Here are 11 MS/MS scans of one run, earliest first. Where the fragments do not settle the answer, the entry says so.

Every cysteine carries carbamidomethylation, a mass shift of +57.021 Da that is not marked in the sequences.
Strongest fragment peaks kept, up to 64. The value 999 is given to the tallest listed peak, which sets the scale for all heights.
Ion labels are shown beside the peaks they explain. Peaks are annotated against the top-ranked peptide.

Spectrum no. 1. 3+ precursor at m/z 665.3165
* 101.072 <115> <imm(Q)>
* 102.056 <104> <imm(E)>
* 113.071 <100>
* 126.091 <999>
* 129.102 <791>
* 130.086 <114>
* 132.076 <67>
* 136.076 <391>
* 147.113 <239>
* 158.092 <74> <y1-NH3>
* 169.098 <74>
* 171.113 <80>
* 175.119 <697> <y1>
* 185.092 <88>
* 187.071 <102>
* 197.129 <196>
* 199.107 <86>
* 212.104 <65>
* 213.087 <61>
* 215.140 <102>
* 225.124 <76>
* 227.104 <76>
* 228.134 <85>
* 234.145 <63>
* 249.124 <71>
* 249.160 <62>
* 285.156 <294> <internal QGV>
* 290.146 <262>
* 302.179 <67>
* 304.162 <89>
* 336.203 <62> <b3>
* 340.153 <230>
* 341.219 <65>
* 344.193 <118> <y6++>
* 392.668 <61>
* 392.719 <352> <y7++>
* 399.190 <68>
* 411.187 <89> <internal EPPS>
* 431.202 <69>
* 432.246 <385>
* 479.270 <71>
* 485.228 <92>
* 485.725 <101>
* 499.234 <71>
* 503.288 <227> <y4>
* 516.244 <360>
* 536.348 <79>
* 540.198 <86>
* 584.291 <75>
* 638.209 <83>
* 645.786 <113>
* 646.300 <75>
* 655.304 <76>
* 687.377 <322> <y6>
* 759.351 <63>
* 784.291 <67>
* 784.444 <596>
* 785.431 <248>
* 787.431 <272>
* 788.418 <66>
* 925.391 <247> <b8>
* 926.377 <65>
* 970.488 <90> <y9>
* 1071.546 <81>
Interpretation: VVHDECQGVGEPPSIQSR
Confidence: probable, 90%
Could also be: none in contention
Share of listed intensity explained: 26%

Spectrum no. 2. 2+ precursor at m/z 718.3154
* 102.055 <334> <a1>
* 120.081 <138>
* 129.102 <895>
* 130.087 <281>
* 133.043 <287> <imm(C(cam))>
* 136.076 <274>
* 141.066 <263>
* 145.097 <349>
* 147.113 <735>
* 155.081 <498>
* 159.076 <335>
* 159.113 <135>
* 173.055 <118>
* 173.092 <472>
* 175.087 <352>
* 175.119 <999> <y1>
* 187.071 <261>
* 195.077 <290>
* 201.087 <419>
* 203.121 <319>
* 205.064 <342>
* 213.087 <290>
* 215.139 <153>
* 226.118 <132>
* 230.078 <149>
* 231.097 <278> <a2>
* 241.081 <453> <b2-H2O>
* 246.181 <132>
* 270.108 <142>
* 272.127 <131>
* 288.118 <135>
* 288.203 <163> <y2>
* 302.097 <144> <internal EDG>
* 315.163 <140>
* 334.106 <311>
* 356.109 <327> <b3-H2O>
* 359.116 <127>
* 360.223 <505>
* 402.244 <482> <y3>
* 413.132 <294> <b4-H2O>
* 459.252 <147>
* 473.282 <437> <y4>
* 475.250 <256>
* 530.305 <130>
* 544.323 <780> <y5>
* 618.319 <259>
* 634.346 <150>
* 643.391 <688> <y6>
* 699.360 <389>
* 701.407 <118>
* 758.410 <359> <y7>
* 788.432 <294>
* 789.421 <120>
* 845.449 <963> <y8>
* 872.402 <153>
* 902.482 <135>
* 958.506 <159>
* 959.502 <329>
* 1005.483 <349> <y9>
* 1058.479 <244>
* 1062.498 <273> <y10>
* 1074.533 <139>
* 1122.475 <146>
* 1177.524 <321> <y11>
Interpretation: EEDGCSDVAANLR
Confidence: probable, 90%
Could also be: none in contention
Share of listed intensity explained: 40%

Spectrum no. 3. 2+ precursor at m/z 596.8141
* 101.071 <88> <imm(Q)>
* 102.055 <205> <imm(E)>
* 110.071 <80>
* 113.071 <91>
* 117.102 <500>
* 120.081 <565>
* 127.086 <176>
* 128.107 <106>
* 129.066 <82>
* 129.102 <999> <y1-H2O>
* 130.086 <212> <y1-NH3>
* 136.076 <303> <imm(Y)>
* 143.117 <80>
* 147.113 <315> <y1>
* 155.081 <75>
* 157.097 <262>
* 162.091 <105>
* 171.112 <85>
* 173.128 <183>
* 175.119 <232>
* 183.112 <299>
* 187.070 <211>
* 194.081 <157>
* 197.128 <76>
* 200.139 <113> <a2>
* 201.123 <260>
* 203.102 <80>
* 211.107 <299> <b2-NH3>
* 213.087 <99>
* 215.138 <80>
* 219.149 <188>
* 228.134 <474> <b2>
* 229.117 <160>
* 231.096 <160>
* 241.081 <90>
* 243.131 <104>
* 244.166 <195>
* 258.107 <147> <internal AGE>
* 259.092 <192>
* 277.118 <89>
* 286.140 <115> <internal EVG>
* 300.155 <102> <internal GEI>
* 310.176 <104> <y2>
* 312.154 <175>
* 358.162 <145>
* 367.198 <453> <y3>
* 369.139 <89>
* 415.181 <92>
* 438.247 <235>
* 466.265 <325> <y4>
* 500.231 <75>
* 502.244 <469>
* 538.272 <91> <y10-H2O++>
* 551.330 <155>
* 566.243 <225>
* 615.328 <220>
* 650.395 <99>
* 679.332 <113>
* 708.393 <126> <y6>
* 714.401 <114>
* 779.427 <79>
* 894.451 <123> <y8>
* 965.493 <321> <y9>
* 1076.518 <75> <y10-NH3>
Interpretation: VQAGEIEVGYK
Confidence: confident, 99%
Could also be: none in contention
Share of listed intensity explained: 40%

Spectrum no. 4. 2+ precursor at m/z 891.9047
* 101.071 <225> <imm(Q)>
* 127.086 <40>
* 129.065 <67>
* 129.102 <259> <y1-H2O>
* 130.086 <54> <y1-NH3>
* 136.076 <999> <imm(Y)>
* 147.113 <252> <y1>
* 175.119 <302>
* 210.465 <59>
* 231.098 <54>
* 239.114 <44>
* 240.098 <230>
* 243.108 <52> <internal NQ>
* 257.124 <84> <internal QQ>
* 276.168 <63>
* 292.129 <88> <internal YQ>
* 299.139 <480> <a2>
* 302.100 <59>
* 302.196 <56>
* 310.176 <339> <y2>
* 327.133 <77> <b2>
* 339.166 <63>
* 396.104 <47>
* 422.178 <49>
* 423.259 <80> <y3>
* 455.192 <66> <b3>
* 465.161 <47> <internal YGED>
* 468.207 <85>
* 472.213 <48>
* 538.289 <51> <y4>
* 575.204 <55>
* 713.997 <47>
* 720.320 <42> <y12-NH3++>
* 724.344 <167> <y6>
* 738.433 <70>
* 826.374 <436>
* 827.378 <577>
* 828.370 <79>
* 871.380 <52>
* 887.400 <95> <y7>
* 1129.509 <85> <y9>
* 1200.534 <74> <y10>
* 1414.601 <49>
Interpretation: YYQQANQYGEDIYK
Confidence: confident, 99%
Could also be: none in contention
Share of listed intensity explained: 58%

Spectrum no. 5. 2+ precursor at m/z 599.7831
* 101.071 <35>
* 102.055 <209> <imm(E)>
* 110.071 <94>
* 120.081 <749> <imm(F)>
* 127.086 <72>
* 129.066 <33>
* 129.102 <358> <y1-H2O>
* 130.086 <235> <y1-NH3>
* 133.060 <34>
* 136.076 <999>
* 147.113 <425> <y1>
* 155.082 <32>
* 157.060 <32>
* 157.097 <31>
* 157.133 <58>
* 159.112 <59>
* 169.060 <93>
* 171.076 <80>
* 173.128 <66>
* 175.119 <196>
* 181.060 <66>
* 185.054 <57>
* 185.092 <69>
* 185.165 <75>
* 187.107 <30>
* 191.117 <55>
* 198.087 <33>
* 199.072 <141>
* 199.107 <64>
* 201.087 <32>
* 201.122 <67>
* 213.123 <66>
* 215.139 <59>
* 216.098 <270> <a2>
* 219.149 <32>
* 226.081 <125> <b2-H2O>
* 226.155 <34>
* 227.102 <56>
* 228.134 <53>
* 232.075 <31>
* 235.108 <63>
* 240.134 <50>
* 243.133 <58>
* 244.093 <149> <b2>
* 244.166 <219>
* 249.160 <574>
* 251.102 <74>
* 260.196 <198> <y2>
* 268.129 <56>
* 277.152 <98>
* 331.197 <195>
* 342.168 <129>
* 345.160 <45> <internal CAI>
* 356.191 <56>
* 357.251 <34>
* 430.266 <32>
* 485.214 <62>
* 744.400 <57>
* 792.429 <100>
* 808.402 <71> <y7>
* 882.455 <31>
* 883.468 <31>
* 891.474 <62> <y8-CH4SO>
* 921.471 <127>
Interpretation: NEFGM(ox)CAILK
Confidence: probable, 90%
Could also be: none in contention
Share of listed intensity explained: 37%

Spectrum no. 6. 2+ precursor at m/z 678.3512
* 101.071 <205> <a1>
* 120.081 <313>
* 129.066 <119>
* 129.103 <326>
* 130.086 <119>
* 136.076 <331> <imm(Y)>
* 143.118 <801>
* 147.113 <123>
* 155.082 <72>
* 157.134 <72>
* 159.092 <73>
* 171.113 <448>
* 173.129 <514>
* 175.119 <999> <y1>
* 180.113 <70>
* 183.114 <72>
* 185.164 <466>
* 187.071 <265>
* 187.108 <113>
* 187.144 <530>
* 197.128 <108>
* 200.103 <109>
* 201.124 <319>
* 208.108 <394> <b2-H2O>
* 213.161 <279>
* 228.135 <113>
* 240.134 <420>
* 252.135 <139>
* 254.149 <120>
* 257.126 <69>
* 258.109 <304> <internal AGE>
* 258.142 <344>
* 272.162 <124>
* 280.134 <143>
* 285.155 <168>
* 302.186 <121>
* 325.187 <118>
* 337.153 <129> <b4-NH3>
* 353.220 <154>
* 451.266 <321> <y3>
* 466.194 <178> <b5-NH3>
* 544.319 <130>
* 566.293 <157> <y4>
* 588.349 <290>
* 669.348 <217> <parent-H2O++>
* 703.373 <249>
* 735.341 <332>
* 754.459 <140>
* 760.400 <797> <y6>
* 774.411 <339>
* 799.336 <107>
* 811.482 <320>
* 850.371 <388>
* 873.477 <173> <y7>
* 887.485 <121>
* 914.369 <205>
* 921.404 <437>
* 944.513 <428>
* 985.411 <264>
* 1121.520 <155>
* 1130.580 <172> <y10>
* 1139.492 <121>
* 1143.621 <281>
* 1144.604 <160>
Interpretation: QPAGELPPDLYR
Confidence: confident, 99%
Could also be: none in contention
Share of listed intensity explained: 27%
Apparently also in the isolation window: VIAQGLADAATVAR, charge 2, m/z 678.39; its peaks: b2 (213.161) | y6 (588.349) | y7 (703.373) | y8 (774.411) | y10 (944.513)

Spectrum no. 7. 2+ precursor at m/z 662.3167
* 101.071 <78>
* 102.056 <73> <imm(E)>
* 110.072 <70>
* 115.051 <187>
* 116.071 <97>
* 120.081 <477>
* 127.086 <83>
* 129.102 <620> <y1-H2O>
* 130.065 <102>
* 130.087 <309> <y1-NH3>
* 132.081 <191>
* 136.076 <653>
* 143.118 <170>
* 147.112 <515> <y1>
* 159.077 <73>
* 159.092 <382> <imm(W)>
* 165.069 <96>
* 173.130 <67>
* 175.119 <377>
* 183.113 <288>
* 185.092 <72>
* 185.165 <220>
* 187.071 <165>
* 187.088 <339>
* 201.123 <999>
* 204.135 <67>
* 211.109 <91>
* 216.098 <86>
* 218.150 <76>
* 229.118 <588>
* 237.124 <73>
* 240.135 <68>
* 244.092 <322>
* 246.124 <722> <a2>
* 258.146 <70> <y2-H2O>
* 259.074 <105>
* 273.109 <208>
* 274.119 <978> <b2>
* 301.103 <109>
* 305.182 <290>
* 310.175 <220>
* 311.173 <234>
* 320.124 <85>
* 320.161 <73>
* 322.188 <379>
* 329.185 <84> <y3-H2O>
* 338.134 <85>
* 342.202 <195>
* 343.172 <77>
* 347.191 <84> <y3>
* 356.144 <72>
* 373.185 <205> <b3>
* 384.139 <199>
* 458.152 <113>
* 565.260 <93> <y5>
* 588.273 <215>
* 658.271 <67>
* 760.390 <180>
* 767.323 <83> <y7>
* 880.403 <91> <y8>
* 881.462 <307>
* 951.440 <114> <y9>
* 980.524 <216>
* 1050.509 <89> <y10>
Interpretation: SWVALSDSMAEK
Confidence: confident, 99%
Could also be: none in contention
Share of listed intensity explained: 32%

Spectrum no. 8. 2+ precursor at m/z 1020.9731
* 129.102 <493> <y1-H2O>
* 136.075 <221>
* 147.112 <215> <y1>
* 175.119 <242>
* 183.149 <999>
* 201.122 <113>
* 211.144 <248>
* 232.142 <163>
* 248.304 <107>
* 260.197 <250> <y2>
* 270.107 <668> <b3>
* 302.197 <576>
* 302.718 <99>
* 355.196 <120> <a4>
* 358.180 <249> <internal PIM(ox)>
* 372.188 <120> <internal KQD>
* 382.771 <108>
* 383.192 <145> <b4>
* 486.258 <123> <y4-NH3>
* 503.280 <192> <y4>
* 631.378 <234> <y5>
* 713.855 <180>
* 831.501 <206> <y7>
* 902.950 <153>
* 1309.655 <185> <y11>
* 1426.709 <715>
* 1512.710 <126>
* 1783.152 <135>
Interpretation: GDPIM(ox)SDSEFDSLKQDLK
Confidence: probable, 90%
Could also be: none in contention
Share of listed intensity explained: 43%

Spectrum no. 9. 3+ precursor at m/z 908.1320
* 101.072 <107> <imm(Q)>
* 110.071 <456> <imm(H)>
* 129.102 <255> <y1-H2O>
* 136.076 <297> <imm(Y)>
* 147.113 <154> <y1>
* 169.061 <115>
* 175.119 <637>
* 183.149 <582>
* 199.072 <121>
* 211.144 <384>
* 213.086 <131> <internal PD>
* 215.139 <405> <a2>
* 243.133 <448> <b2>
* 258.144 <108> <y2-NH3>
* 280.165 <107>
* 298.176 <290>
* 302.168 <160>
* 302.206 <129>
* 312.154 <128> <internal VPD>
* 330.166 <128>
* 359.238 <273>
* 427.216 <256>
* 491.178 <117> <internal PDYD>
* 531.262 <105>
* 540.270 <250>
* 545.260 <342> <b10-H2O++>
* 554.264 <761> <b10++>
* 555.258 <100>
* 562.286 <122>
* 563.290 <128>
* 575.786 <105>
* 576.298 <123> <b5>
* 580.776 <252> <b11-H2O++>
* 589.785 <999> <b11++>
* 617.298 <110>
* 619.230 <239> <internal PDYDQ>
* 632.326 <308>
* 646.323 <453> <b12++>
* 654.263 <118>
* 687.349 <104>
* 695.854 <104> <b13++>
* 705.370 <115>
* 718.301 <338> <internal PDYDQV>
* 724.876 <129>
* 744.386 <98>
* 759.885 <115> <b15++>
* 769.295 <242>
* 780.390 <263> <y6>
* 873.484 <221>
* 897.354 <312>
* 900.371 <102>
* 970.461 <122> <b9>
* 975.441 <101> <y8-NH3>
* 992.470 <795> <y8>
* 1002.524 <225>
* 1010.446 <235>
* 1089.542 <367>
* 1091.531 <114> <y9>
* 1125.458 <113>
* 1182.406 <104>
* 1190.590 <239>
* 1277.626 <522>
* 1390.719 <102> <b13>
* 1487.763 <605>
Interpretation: ELVAYHEAGHAIVGALVPDYDQVQK
Confidence: confident, 98%
Could also be: none in contention
Share of listed intensity explained: 49%

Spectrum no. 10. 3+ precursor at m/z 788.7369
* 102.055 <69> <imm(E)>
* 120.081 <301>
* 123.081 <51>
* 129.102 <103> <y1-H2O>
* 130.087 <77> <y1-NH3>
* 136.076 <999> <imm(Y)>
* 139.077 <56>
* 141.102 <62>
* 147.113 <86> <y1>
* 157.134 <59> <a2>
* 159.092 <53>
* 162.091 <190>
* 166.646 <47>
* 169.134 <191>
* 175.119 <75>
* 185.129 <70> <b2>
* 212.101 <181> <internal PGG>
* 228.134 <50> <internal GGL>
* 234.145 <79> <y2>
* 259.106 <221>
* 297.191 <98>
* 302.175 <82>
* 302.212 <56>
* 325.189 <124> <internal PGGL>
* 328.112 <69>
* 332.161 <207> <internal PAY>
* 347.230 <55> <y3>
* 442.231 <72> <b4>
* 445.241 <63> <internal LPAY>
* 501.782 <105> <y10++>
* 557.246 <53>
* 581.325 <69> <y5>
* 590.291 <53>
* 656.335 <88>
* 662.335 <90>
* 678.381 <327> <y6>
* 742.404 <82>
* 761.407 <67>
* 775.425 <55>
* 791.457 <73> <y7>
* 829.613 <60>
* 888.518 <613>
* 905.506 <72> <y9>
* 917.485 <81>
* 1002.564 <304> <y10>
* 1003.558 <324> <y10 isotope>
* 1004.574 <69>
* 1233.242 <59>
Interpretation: LAEQLADLEESYPGGLPAYLSK
Confidence: probable, 90%
Could also be: none in contention
Share of listed intensity explained: 55%

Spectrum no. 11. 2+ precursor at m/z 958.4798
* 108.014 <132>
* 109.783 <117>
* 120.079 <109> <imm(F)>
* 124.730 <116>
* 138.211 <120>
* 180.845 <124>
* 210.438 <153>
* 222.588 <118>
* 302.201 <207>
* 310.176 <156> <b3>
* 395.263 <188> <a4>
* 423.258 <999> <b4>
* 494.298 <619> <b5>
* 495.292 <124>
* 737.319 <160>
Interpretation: (pyro)-QVVIAVLTNEENFEEAK
Confidence: possible, 60%
Could also be: something else - possible, 40%

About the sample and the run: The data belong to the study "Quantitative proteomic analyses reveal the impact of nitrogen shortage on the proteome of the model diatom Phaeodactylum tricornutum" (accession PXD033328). Material from Phaeodactylum tricornutum was analysed. Experimental condition: strain: Pt1 CCMP2561; material: cells; time: 7 days. Digested with trypsin. Instrument and fragmentation method: Q Exactive HF, HCD.